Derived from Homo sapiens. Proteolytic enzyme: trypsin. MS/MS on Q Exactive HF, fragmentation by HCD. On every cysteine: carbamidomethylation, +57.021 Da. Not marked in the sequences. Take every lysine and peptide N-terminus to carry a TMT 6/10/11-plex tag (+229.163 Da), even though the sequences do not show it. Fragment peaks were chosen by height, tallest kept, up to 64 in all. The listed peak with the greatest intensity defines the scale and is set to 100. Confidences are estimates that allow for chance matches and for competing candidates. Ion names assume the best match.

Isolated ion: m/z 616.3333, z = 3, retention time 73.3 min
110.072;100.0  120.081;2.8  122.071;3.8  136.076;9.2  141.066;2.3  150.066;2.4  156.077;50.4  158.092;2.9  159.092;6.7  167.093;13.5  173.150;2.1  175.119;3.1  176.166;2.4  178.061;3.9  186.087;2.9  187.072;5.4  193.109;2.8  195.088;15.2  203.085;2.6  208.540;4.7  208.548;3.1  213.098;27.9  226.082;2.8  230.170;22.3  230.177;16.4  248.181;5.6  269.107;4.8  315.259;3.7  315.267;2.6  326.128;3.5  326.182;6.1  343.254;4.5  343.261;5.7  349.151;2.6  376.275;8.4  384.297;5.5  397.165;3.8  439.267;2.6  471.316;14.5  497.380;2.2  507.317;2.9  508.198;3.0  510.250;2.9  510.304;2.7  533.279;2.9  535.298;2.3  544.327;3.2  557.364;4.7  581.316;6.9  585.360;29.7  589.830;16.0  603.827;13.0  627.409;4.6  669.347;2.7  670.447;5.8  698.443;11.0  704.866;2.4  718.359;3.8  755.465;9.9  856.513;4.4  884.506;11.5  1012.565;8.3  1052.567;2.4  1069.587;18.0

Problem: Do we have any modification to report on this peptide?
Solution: None.

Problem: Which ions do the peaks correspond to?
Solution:
| m/z | ion |
|---|---|
| 156.077 | y1 |
| 213.098 | y2 |
| 326.182 | y3 |
| 439.267 | y4 |
| 510.304 | y5 |
| 343.254 | b1 |
| 471.316 | b2 |
| 585.360 | b3 |
| 698.443 | b4 |
| 755.465 | b5 |
| 884.506 | b6 |
| 1012.565 | b7 |
| 1069.587 | b8 |
| 603.827 | b9^2 |
| 669.347 | b10^2 |
| 704.866 | b11^2 |
| 195.088 | y2-18 |
| 1052.567 | b8-17 |
| 315.259 | a1 |
| 557.364 | a3 |
| 670.447 | a4 |
| 856.513 | a6 |
| 158.092 | internal-QG-28 |
| 186.087 | internal-QG |
| 187.072 | internal-GE |
| 203.085 | internal-MA |
| 269.107 | internal-HM |
| 326.128 | internal-GHM |
| 397.165 | internal-GHMA |
| 110.072 | Imm-H |
| 230.170 | whole tag |

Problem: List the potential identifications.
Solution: IQNIGEQGHMALLGH (secure, 99%)

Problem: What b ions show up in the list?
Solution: b1, b2, b3, b4, b5, b6, b7, b8, b9, b10 and b11.

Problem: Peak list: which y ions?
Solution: y1, y2, y3, y4 and y5.

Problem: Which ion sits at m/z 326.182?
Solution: The signal at m/z 326.182 corresponds to y3, namely the last 3 residues (LGH), charge 1+.

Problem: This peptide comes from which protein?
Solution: Pyridoxal-dependent decarboxylase domain-containing protein 1 (PDXDC1, Q6P996), residues 82 to 96.